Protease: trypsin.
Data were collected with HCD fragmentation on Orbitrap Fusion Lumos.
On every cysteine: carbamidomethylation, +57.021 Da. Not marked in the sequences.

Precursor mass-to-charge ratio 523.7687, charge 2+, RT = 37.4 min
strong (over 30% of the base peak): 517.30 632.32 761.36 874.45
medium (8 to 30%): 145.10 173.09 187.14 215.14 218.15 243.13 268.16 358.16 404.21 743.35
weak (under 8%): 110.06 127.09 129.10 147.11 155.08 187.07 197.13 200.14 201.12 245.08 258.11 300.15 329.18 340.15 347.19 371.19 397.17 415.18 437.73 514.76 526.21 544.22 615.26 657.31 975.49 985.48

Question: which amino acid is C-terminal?
K (lysine).

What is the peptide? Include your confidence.
ATLEDLGQ[Deamidated]AK - 99%

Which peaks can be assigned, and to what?
y1-H2O+ at 129.10, a2+ at 145.10, y1+ at 147.11, b2-H2O+ at 155.08, b2+ at 173.09, int GQ[Deamidated] at 187.07, int TL-CO at 187.14, int TL-H2O at 197.13, y2-H2O+ at 200.14, y2-NH3+ at 201.12, int TL at 215.14, y2+ at 218.15, int LE at 243.13, int ED at 245.08, int GQ[Deamidated]A at 258.11, b3-H2O+ at 268.16, int LGQ[Deamidated] at 300.15, y3-H2O+ at 329.18, int LED-H2O at 340.15, y3+ at 347.19, int LED at 358.16, int LGQ[Deamidated]A at 371.19, y4+ at 404.21, int EDLG at 415.18, y8++ at 437.73, precursor-H2O++ at 514.76, y5+ at 517.30, y6+ at 632.32, y7-H2O+ at 743.35, y7+ at 761.36, y8+ at 874.45, y9+ at 975.49

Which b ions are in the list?
b2.

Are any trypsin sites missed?
No site was missed.

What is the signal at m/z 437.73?
The m/z 437.73 peak is y8++, meaning the last 8 residues (LEDLGQAK), charge 2+.